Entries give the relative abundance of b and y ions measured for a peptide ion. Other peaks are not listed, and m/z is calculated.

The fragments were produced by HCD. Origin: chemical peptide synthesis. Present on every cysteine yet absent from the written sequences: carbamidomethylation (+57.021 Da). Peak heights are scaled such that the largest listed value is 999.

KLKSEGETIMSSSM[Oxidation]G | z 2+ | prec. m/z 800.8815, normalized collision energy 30
223.0747=999 "y2"
242.1863=136 "b2"
310.1067=752 "y3"
370.2813=129 "b3"
397.1388=294 "y4"
484.1708=423 "y5"
493.7795=78 "b9(2+)"
586.3559=113 "b5"
602.8157=91 "b11(2+)"
615.2113=372 "y6"
643.3774=79 "b6"
689.8478=111 "b13(2+)"
728.2953=58 "y7"
763.3655=178 "b14(2+)"
772.4199=224 "b7"
873.4677=223 "b8"
986.5517=656 "b9"
1117.5922=728 "b10"
1204.6241=363 "b11"
1291.6562=195 "b12"
1378.6882=176 "b13"

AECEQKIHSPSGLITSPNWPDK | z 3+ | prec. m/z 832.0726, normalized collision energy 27
201.0870=46 "b2"
359.1925=318 "y3"
498.7320=82 "b8(2+)"
542.2480=101 "b9(2+)"
706.3644=271 "y13(2+)"
719.3432=158 "b13(2+)"
756.3675=142 "y6"
775.8852=183 "b14(2+)"
818.4099=86 "y15(2+)"
826.4091=999 "b15(2+)"
843.3995=159 "y7"
869.9250=65 "b16(2+)"
938.9995=49 "y17(2+)"
944.4472=510 "y8"
996.4567=74 "b8"
1057.5312=198 "y9"
1068.5126=112 "b19(2+)"
1083.4888=126 "b9"
1411.7216=90 "y13"
1498.7537=61 "y14"

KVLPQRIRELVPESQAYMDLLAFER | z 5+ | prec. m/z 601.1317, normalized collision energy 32
175.1190=248 "y1"
226.1186=23 "y3(2+)"
228.1707=14 "b2"
304.1616=71 "y2"
318.1792=32 "y5(2+)"
341.2547=10 "b3"
374.7213=10 "y6(2+)"
444.9540=27 "b11(3+)"
451.2299=394 "y3"
520.3191=107 "b13(3+)"
522.2671=999 "y4"
549.3298=196 "b14(3+)"
592.0160=267 "b15(3+)"
615.6950=367 "b16(3+)"
635.3511=584 "y5"
666.9274=195 "b11(2+)"
670.0494=53 "b17(3+)"
748.4352=149 "y6"
752.0720=138 "b19(3+)"
779.9750=137 "b13(2+)"
823.4910=152 "b14(2+)"
863.4622=247 "y7"
887.5203=328 "b15(2+)"
923.0389=501 "b16(2+)"
994.5026=105 "y8"
1004.5706=102 "b17(2+)"
1127.6042=145 "b19(2+)"
1157.5659=14 "y9"
1387.7366=12 "y23(2+)"

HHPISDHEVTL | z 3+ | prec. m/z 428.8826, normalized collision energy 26
132.1019=454 "y1"
138.0662=12 "b2(2+)"
233.1496=280 "y2"
243.1346=29 "b4(2+)"
275.1251=638 "b2"
344.1641=13 "b6(2+)"
412.6935=281 "b7(2+)"
477.2148=999 "b8(2+)"
485.2619=12 "b4"
505.7613=9 "y9(2+)"
526.7490=412 "b9(2+)"
577.2729=153 "b10(2+)"
687.3209=55 "b6"
800.3785=27 "y7"
824.3798=21 "b7"
953.4224=17 "b8"

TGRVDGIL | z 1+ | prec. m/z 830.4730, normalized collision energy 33
159.0764=43 "b2"
315.1775=220 "b3"
414.2459=42 "b4"
529.2729=999 "b5"
586.2944=108 "b6"
699.3784=137 "b7"
729.4254=22 "y7"

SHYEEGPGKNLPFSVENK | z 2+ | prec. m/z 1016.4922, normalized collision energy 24
147.1128=259 "y1"
225.0982=247 "b2"
261.1557=383 "y2"
388.1616=407 "b3"
390.1983=456 "y3"
489.2667=167 "y4"
517.2042=408 "b4"
576.2988=301 "y5"
646.2467=762 "b5"
703.2682=527 "b6"
820.4199=960 "y7"
821.8966=204 "b15(2+)"
886.4179=523 "b16(2+)"
904.4467=999 "y16(2+)"
985.4374=233 "b9"
1047.5470=228 "y9"
1212.5643=778 "b11"
1329.7162=252 "y12"
1386.7375=459 "y13"
1456.6855=205 "b13"
1642.7860=194 "b15"

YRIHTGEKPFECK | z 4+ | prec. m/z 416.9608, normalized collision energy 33
147.1128=840 "y1"
217.1315=348 "b3(2+)"
285.6610=434 "b4(2+)"
307.1435=790 "y2"
320.1717=491 "b2"
336.1848=215 "b5(2+)"
340.6573=500 "y5(2+)"
361.5296=132 "b9(3+)"
411.5291=143 "y10(3+)"
429.2169=302 "b7(2+)"
433.2558=267 "b3"
436.1860=370 "y3"
493.2643=160 "b8(2+)"
497.7368=186 "y8(2+)"
501.2575=144 "y12(3+)"
506.9101=368 "b12(3+)"
548.2606=365 "y9(2+)"
570.3147=444 "b4"
583.2545=533 "y4"
680.3073=999 "y5"
728.3839=114 "b6"
808.4022=118 "y6"
857.4265=247 "b7"

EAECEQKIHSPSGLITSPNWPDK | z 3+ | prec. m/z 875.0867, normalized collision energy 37
147.1128=172 "y1"
201.0870=236 "b2"
262.1397=240 "y2"
330.1296=70 "b3"
359.1925=999 "y3"
378.6874=18 "y6(2+)"
490.1602=29 "b4"
545.2719=277 "y4"
563.2533=43 "b9(2+)"
606.7693=45 "b10(2+)"
619.2028=35 "b5"
655.2957=25 "b11(2+)"
659.3148=71 "y5"
727.3224=23 "b13(2+)"
747.2614=39 "b6"
756.3675=558 "y6"
783.8645=40 "b14(2+)"
818.4099=30 "y15(2+)"
840.4065=21 "b15(2+)"
843.3995=225 "y7"
874.9520=36 "y16(2+)"
944.4472=369 "y8"
988.4404=113 "b8"
1057.5312=190 "y9"
1125.4994=61 "b9"
1170.6154=34 "y10"
1212.5314=72 "b10"
1227.6368=71 "y11"
1314.6688=81 "y12"
1411.7216=148 "y13"
1498.7537=45 "y14"
1566.7217=23 "b14"